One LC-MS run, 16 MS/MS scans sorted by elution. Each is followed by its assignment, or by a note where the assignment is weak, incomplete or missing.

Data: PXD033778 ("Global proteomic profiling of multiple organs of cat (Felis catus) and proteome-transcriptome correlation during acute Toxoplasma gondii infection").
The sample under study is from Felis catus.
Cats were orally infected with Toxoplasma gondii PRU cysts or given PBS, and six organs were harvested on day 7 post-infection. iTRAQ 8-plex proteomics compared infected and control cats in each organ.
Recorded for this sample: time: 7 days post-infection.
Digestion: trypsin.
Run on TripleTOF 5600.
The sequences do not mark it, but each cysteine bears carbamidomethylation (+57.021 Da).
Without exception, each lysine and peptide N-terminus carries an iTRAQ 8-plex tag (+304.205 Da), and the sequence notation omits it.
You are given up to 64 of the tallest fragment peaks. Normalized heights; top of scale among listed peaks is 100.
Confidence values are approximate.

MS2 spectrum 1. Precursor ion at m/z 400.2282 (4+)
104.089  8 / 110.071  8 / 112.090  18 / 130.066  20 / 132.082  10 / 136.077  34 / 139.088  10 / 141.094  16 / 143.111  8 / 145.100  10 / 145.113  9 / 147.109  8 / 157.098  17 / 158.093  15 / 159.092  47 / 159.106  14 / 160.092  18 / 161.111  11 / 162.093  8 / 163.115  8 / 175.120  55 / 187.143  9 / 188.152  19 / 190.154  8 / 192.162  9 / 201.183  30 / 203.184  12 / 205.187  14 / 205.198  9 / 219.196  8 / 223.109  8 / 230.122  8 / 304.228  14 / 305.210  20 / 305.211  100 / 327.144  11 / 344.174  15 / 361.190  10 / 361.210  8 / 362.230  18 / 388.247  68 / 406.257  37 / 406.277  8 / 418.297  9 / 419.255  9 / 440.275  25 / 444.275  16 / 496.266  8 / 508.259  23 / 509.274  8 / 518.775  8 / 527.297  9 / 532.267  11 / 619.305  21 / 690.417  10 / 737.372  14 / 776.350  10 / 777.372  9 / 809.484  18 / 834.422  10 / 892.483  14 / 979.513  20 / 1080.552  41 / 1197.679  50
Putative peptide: none found
Observed mass: 1596.884 Da

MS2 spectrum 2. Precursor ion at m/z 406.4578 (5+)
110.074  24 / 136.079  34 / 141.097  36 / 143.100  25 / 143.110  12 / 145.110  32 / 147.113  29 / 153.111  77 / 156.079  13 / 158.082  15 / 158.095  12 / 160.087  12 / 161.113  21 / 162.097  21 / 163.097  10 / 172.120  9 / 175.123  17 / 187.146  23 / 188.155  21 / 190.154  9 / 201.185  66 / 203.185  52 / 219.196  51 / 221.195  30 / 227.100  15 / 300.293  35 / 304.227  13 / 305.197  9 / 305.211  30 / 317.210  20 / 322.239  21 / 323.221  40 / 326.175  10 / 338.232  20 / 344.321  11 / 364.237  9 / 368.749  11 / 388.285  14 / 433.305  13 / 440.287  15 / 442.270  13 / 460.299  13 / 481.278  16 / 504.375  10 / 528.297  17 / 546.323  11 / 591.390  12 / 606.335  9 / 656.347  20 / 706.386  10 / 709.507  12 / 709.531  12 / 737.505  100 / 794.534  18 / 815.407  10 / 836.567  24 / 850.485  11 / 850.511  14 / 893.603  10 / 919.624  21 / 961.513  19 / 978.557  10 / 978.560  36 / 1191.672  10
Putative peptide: none found
Observed mass: 2027.253 Da

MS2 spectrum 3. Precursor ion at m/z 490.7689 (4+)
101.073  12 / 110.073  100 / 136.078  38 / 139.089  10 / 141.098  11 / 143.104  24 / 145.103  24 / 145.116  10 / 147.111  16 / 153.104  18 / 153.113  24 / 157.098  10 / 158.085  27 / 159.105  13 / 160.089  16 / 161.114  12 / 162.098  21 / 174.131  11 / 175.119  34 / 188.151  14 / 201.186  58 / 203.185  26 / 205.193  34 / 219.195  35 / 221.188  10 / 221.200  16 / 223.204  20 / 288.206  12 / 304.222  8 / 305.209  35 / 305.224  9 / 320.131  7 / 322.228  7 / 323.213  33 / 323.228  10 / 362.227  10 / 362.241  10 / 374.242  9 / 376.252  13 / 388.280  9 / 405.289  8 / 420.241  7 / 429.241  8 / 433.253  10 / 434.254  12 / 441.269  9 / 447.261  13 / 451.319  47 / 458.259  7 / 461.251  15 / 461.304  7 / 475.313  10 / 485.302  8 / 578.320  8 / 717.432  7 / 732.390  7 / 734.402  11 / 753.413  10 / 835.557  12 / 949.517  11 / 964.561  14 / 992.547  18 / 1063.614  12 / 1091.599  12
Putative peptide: unknown
Observed mass: 1959.046 Da

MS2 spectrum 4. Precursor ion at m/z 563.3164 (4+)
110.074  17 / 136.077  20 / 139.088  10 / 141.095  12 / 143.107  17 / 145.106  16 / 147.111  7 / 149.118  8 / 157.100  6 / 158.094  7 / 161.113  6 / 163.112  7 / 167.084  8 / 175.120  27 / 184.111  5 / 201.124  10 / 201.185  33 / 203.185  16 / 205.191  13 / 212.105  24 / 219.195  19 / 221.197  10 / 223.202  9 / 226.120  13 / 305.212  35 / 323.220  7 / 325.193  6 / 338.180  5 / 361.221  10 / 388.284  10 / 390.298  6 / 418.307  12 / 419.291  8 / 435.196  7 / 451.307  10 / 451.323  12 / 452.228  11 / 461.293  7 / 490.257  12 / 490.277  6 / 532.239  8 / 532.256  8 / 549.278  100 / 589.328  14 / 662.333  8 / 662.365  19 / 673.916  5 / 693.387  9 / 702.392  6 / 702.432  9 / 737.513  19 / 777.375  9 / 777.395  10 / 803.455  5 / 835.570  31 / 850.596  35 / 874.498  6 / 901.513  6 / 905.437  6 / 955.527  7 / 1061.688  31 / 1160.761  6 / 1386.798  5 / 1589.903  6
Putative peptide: not identified
Observed mass: 2249.236 Da

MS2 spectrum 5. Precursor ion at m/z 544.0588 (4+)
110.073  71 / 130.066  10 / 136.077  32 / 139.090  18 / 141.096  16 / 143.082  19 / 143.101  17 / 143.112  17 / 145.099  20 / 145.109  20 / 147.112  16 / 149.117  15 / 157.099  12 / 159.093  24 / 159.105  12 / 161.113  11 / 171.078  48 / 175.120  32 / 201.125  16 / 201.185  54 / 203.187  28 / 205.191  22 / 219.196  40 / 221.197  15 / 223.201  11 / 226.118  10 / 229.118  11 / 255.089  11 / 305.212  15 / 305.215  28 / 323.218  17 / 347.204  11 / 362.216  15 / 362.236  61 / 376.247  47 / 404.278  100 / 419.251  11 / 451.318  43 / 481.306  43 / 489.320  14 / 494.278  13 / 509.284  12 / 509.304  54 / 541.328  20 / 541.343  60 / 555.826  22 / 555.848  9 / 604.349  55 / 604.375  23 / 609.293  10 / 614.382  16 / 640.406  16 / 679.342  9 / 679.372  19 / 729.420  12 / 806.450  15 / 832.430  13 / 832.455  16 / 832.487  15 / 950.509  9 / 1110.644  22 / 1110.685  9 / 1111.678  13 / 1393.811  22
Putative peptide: none found
Observed mass: 2172.206 Da

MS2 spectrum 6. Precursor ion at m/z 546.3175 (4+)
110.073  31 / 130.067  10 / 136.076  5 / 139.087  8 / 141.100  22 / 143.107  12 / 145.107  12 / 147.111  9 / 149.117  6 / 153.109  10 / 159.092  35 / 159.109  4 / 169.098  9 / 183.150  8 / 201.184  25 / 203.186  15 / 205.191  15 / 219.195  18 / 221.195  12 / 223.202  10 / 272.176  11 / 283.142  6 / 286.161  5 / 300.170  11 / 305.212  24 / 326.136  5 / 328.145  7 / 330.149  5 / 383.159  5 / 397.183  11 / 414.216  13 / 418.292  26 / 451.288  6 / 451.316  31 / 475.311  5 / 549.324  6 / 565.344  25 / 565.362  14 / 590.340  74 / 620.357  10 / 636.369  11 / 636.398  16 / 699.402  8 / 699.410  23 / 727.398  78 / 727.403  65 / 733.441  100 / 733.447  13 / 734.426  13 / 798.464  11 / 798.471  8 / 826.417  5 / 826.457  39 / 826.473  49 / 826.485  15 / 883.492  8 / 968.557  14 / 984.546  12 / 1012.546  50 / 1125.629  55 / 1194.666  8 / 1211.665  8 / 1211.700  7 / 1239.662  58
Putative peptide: LGDHVWLNPLPANK
Probability: 0.99
Theoretical neutral mass: 2181.2520 Da; Precursor error: -5.1 ppm; Share of listed intensity explained: 48%; Taxon: Felis catus; Observed mass: 2181.241 Da; Residues whose order the peaks leave open: P9-L10
Peaks accounted for: 590.340 b3 | 727.403 b4 | 1239.662 b8 | 1125.629 b7 | 1012.546 b6 | 826.473 b5 | 159.092 imm. W | 451.316 y1 | 110.073 imm. H | 418.292 b1 | 305.212 whole tag | 636.398 y3 | 565.362 y2 | 733.447 y4 | 984.546 a6 | 300.170 WL internal | 272.176 WL-CO internal | 169.098 PA internal | 699.402 a4 | 798.471 a5 | 475.311 b2

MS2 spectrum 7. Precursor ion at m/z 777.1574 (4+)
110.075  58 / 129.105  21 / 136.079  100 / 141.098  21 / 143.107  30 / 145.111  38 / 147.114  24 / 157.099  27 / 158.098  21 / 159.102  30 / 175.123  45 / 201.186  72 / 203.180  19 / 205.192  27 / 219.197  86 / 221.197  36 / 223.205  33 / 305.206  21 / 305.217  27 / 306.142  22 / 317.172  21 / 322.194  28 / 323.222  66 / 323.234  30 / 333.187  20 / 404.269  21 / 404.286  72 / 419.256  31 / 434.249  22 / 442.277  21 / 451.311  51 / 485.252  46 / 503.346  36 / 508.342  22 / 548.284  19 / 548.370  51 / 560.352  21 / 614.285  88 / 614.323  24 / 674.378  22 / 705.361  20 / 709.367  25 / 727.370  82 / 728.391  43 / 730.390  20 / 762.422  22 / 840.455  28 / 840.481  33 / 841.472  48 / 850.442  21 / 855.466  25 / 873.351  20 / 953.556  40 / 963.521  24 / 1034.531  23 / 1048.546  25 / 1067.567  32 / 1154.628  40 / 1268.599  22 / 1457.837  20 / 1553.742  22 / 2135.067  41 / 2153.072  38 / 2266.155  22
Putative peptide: unassigned
Observed mass: 3104.600 Da

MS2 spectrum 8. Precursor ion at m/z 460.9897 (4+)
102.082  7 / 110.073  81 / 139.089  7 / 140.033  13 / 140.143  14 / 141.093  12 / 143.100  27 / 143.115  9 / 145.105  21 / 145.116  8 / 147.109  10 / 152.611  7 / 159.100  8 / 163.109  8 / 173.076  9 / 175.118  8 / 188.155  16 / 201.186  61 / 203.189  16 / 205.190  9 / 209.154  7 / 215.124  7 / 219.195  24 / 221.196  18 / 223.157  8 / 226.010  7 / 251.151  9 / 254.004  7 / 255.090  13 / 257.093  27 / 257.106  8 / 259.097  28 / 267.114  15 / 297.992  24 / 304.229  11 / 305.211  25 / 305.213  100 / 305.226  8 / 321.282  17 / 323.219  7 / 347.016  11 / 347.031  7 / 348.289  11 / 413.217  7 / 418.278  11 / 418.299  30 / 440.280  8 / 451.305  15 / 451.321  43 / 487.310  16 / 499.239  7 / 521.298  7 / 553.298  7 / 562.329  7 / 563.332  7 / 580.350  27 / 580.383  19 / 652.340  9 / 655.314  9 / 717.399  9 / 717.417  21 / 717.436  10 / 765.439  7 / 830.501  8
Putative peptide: not identified
Observed mass: 1839.930 Da

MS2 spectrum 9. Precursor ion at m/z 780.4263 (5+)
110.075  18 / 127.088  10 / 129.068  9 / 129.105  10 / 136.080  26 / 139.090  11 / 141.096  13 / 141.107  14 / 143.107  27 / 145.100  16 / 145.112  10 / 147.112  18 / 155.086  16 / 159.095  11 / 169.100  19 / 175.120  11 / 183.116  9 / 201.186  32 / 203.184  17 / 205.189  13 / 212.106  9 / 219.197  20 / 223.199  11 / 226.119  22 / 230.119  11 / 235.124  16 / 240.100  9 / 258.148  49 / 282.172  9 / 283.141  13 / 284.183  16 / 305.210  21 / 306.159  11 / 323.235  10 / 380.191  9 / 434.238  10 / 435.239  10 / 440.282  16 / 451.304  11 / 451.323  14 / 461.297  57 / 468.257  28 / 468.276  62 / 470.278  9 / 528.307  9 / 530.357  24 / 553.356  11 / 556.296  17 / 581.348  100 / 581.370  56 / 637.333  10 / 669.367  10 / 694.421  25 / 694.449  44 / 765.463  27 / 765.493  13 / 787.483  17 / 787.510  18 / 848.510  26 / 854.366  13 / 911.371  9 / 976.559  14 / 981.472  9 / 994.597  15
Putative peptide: YIIATQVGPGPQMLDDPHAHLLGPDGLPKPAA
Probability: 0.60
Next best: something unlisted (confidence 0.40)
Observed mass: 3897.095 Da
Peaks accounted for: 468.276 b1 | 581.370 b2 | 258.148 y3 | 694.449 b3 | 136.080 imm. Y | 848.510 b5-H2O | 787.510 y5 | 110.075 imm. H | 440.282 a1 | 994.597 b6 | 283.141 GPQ internal | 765.493 b4 | 306.159 PHA internal | 528.307 y8-NH3++ | 212.106 GPG internal

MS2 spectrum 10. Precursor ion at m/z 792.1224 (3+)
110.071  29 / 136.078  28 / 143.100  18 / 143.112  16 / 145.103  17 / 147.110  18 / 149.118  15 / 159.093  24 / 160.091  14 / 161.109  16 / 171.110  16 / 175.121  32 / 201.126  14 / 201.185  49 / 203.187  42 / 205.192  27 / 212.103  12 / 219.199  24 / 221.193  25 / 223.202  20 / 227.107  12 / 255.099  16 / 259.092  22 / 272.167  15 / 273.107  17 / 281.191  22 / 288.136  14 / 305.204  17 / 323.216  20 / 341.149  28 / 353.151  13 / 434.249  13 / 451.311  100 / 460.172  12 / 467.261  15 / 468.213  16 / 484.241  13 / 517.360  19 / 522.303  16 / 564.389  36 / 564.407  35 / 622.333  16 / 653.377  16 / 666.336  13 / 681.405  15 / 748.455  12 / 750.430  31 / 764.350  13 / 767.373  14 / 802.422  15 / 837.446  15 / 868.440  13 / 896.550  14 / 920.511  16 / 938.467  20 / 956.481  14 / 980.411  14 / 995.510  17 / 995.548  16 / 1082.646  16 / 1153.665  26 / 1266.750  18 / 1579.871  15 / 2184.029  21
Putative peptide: RPPALGWALLGTSPGPGLGPR
Probability: 0.99
Theoretical neutral mass: 2373.3588 Da; Precursor error: -5.6 ppm; Share of listed intensity explained: 19%; Taxon: Felis catus; Observed mass: 2373.345 Da; Residues whose order the peaks leave open: R1-G6, G11-T12, G15-G19
Peaks accounted for: 175.121 y1 | 750.430 y8 | 1153.665 b8 | 159.093 imm. W | 1266.750 b9 | 995.510 y11 | 653.377 y7 | 1082.646 b7 | 920.511 y10-H2O | 272.167 y2 | 681.405 b10-H2O++ | 837.446 y9 | 896.550 b6

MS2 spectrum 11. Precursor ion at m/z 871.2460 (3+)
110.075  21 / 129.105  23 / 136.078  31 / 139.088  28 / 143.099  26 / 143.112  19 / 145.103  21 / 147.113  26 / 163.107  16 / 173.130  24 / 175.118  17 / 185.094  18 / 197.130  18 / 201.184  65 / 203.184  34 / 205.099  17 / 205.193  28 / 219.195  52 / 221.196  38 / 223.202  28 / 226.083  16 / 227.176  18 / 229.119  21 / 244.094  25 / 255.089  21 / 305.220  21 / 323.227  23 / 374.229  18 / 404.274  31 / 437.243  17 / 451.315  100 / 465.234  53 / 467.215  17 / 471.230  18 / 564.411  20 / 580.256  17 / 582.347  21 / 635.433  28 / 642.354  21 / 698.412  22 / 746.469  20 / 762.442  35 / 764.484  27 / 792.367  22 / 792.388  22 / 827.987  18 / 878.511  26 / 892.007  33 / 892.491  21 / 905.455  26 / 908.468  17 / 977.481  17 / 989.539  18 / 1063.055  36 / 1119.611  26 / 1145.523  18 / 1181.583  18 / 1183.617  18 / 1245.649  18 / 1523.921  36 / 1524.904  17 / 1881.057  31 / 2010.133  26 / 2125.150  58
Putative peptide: VAKKKPTAIVNII
Probability: 0.40
Next best: something unlisted (confidence 0.60)
Observed mass: 2610.716 Da
Peaks accounted for: 404.274 b1 | 227.176 y2-H2O

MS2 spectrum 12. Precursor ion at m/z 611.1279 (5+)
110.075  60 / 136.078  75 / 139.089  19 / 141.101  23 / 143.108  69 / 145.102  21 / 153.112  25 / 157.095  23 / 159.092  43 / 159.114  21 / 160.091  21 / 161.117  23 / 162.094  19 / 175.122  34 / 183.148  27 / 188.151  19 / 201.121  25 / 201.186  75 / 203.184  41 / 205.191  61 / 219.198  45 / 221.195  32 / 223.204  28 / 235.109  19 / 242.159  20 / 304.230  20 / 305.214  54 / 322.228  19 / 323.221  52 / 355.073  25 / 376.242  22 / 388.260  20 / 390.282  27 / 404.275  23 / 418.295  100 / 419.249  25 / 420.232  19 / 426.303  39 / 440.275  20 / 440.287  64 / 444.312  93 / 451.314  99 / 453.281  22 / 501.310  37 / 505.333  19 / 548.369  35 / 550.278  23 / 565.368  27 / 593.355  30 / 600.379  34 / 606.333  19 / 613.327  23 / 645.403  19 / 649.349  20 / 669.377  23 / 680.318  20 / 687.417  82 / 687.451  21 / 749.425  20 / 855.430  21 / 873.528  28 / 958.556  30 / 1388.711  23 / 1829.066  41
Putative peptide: unidentified
Observed mass: 3050.603 Da

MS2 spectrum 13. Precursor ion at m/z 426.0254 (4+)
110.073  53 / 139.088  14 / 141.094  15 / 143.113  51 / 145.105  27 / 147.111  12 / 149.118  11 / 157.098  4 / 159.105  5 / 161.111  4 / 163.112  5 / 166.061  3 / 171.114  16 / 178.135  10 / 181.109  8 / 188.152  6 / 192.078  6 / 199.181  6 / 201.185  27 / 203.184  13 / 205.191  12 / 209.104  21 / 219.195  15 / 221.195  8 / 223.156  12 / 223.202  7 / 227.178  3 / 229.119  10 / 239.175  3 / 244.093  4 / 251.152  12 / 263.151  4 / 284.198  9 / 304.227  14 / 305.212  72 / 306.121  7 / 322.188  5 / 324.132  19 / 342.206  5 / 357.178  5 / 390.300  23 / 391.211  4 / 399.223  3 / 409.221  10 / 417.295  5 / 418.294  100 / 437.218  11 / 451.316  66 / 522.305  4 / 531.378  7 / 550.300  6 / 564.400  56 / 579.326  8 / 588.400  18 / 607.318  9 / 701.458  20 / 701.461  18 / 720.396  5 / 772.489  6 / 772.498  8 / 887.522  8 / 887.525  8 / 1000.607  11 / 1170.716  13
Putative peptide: ILGLLDAHLK
Probability: 0.99
Theoretical neutral mass: 1700.0810 Da; Precursor error: -5.0 ppm; Share of listed intensity explained: 48%; Observed mass: 1700.072 Da; Residues whose order the peaks leave open: none
Peaks accounted for: 418.294 b1 | 305.212 whole tag | 451.316 y1 | 564.400 y2 | 110.073 imm. H | 390.300 a1 | 588.400 b3 | 701.461 y3 | 1170.716 y8 | 1000.607 y6 | 284.198 LGL internal | 887.525 y5 | 772.498 y4 | 531.378 b2 | 322.188 AHL internal | 399.223 GLLD internal

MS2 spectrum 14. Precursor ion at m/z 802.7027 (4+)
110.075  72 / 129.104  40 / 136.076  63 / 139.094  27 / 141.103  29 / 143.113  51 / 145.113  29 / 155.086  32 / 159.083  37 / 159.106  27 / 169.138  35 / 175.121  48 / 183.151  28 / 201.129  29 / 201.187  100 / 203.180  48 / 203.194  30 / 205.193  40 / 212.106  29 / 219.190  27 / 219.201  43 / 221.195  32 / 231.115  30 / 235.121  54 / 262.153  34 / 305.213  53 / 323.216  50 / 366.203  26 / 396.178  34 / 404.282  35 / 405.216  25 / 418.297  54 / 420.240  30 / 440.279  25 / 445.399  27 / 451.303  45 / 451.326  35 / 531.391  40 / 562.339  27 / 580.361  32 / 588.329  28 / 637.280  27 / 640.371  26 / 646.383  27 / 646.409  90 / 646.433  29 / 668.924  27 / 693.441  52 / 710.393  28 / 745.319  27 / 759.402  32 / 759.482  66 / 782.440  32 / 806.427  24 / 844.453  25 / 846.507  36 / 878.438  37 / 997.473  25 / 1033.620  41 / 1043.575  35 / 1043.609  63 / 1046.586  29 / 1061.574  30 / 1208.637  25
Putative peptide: ILDLSNTFLMGTNFPNKIEK
Probability: 0.90
Theoretical neutral mass: 3206.8141 Da; Precursor error: -10.1 ppm; Share of listed intensity explained: 22%; Taxon: Felis catus; Observed mass: 3206.782 Da; Residues whose order the peaks leave open: S5-F14, P15-K17
Peaks accounted for: 646.409 b3 | 759.482 b4 | 1043.609 b7-H2O | 418.297 b1 | 305.213 whole tag | 693.441 y3 | 531.391 b2 | 451.326 y1 | 580.361 y2 | 668.924 y6++ | 562.339 y2-H2O

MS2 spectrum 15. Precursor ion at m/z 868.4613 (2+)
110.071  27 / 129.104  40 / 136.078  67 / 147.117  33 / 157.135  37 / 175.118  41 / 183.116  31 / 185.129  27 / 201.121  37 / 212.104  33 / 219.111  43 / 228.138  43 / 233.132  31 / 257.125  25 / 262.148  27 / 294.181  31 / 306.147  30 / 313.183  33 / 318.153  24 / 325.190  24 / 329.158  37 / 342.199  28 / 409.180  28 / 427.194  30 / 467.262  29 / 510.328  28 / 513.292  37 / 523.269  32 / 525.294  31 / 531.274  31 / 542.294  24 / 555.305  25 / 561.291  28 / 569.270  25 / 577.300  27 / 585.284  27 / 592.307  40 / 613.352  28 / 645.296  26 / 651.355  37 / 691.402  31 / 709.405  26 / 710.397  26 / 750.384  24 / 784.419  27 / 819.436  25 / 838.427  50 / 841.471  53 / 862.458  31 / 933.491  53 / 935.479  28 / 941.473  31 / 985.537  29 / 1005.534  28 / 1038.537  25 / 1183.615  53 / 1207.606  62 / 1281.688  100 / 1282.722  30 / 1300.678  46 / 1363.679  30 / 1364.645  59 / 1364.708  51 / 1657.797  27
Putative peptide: no peptide assigned
Observed mass: 1734.908 Da

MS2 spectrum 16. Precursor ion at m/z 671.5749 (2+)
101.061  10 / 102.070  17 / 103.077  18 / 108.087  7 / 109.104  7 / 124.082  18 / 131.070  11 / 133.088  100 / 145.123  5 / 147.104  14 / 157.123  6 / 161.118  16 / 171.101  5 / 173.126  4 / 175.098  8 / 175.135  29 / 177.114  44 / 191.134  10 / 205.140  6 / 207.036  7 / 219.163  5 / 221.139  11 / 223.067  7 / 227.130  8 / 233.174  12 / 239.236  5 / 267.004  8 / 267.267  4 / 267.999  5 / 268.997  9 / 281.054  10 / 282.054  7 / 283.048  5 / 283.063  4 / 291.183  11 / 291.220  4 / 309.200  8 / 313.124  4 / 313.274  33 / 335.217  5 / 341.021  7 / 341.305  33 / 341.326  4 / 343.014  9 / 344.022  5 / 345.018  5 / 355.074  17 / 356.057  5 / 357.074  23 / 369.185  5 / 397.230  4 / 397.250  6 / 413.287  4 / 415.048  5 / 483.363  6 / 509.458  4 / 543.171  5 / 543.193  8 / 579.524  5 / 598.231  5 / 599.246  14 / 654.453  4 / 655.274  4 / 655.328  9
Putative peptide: unassigned
Observed mass: 1341.135 Da